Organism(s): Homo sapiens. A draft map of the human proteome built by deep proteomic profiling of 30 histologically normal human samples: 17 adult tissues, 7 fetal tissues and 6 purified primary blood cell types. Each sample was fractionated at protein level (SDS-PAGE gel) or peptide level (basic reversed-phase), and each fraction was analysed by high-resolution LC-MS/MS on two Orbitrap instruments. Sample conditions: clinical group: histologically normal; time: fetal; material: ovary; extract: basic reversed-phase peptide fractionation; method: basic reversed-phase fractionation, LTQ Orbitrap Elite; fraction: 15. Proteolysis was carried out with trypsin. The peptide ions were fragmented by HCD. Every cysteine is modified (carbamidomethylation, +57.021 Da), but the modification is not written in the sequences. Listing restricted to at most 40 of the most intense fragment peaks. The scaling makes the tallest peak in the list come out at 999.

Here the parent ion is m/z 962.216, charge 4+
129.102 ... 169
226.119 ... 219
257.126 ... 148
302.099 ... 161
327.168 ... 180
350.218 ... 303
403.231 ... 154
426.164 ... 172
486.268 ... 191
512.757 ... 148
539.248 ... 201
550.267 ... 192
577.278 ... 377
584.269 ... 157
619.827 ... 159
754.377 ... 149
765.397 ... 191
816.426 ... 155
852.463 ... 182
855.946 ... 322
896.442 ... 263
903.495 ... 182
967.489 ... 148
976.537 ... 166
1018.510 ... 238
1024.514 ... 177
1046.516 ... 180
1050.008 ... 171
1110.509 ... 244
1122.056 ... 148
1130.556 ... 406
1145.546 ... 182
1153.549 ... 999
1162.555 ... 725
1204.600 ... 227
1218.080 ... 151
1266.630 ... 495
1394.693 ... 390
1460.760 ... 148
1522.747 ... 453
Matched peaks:
- y4, 403.231
- y5 +M(ox), 550.267
- y7 +SK, 765.397
- y10 +TED, 1110.509
- y19 2+, 1050.008
- y21 2+ +PQ, 1162.555
- b3 +ADD, 302.099
- b8, 896.442
- b9 +Q, 1024.514
- b9 2+, 512.757
- b10 +E, 1153.549
- b10 2+, 577.278
- b11 +L, 1266.630
- b12 +Q, 1394.693
- b13 +Q, 1522.747
- y1-H2O, 129.102
- y5-CH4SO, 486.268
- y8-CH4SO, 816.426
- y10-CH4SO, 1046.516
- y21-CH4SO 2+, 1130.556
- y22-NH3 2+, 1218.080
- QP internal, 226.119
- QQ internal, 257.126
- PQT internal, 327.168
- PQTQE internal, 584.269
Possible identities: {"ADDPLRLDQELQQPQTQEKTSNSLTEDSKM(ox)ANAK": "fairly high"}
Modifications: oxidation on M30
Molecular formula: C157H261N47O63S
Explained intensity: 71%
Bonds covered: 12 of 33
Organism: Homo sapiens
Measured neutral mass: 3844.835 Da
Order not fixed by the main ion series: A1-D3, P4-D8, P14-Q15, T16-L24, T25-D27, S28-K29, A31-K34